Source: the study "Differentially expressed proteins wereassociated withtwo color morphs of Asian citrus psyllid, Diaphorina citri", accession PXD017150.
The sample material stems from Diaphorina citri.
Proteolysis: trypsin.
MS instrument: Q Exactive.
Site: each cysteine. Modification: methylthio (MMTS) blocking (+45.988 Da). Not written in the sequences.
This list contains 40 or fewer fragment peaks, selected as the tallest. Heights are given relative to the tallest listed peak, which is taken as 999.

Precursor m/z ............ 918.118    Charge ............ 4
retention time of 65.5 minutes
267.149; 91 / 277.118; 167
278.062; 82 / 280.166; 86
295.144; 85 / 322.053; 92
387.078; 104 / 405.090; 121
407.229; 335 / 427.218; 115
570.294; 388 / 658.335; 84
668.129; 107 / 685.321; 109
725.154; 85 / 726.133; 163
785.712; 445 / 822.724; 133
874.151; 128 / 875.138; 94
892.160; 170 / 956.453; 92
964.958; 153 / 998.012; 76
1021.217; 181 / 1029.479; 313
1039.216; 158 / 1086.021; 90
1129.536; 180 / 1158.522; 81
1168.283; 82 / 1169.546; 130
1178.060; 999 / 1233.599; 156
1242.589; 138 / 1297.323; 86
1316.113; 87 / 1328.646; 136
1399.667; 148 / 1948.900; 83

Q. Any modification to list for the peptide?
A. No modification to report.

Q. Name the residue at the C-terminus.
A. Lysine, written K.

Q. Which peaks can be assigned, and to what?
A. y20++ at 1178.060 | y20+++ at 785.712 | y4 at 570.294 | y3 at 407.229 | y8 at 1029.479 | b9-H2O at 1021.217 | y19++ at 1129.536 | b8 at 892.160 | FE internal at 277.118 | b7-NH3 at 726.133 | b9 at 1039.216 | y16++ at 964.958 | y12 at 1399.667 | y21++ at 1242.589 | y11 at 1328.646 | y20-NH3++ at 1169.546 | b8-H2O at 874.151 | b4-NH3 at 405.090 | EPSI internal at 427.218 | y5 at 685.321 | b6-H2O at 668.129 | b8-NH3 at 875.138 | y16-NH3++ at 956.453 | GCD internal at 322.053 | FF-CO internal at 267.149 | y18++ at 1086.021 | y22++ at 1316.113 | b11-H2O at 1297.323 | FF internal at 295.144 | b7-H2O at 725.154 | b2 at 278.062 | b10-H2O at 1168.283 | y9 at 1158.522

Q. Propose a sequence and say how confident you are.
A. QCSGCDGCFFEPSIEYTHQAGLESEKDYPYK
Conf.: 99%

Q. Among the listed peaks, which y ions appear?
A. y3, y4, y5, y8, y9, y11, y12, y16, y18, y19, y20, y21 and y22.

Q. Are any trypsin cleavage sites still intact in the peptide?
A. 1 in total, after K26.

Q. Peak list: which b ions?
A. b2, b8 and b9.

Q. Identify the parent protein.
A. Cathepsin L1-like (LOC103515186, A0A1S3DB95), residues 210 to 240 (shared; other genes: 2).